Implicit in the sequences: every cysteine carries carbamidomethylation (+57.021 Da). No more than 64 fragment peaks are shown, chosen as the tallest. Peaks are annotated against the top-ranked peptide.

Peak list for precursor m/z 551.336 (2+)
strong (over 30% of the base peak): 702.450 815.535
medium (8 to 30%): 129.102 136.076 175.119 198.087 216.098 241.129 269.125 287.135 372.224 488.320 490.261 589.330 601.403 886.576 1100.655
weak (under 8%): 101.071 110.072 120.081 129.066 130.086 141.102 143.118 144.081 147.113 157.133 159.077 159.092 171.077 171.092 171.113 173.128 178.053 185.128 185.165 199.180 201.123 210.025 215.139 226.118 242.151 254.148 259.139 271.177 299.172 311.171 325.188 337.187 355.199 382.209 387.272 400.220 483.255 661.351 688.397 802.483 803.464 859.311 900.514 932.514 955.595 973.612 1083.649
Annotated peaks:
| m/z | ion |
|---|---|
| 175.119 | y1 |
| 387.272 | y3 |
| 488.320 | y4 |
| 601.403 | y5 |
| 702.450 | y6 |
| 815.535 | y7 |
| 886.576 | y8 |
| 973.612 | y9 |
| 129.066 | b2 |
| 216.098 | b3 |
| 287.135 | b4 |
| 400.220 | b5 |
| 955.595 | y9-H2O |
| 198.087 | b3-H2O |
| 269.125 | b4-H2O |
| 382.209 | b5-H2O |
| 483.255 | b6-H2O |
| 101.071 | a2 |
| 259.139 | a4 |
| 372.224 | a5 |
| 157.133 | int AI-CO |
| 159.077 | int SA |
| 185.128 | int AI |
| 215.139 | int IT |
Peptide matches:
1. AGSAITLTIVR (99%)
Modified residues: none
Elemental formula: C48H88N14O15
Intensity explained: 59%
Bond coverage: 8 of 10
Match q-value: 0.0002
Neutral mass: 1100.657 Da

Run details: Peptides were produced with trypsin as the protease. Fragment m/z values are singly charged equivalents where a charge could be assigned, and as recorded otherwise.